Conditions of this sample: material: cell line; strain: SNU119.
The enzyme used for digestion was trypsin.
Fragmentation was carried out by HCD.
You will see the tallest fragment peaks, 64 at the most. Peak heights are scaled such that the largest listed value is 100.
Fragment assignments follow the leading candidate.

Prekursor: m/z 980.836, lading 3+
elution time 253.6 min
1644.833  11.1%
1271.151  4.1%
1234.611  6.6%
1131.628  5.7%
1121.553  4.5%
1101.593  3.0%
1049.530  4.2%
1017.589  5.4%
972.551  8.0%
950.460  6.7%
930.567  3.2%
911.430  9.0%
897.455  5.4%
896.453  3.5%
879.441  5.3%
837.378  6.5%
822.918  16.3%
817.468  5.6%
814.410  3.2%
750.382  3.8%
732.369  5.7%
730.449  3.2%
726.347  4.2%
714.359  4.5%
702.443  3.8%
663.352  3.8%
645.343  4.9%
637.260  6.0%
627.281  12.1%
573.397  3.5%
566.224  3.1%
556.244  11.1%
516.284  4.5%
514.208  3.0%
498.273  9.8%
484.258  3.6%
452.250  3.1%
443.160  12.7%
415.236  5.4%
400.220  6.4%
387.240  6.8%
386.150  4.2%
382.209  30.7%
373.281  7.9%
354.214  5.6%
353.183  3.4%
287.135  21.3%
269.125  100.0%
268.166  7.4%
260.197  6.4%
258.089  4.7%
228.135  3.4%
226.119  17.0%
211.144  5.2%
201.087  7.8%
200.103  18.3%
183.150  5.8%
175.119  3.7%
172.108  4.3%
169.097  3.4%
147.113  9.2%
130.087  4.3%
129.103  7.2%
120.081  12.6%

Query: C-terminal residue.
It is lysine (K).

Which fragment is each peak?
[(120.081, "imm(F)"), (129.103, "y1-H2O"), (130.087, "y1-NH3"), (147.113, "y1"), (172.108, "a2"), (183.150, "internal-LP-CO"), (200.103, "b2"), (211.144, "internal-LP"), (258.089, "internal-PC[Carbamidomethyl]"), (260.197, "y2"), (268.166, "internal-PLG"), (269.125, "b3-H2O"), (287.135, "b3"), (373.281, "y3"), (382.209, "b4-H2O"), (386.150, "internal-PC[Carbamidomethyl]Q"), (400.220, "b4"), (415.236, "internal-PLGF"), (514.208, "internal-PC[Carbamidomethyl]QQ"), (516.284, "internal-PLGFT"), (573.397, "y5"), (663.352, "internal-PLGFTF"), (702.443, "y6"), (814.410, "y14-NH3 2+"), (817.468, "y7"), (822.918, "y14 2+"), (896.453, "y15 2+"), (1017.589, "y9"), (1131.628, "y10"), (1271.151, "y22 2+"), (1644.833, "y14")]

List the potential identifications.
{"[Carbamyl]-GVSLPLGFTFSFPC[Carbamidomethyl]QQNSLDESILLK": "confident, 99%"}

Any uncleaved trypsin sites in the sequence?
None.

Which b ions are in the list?
b2, b3 and b4.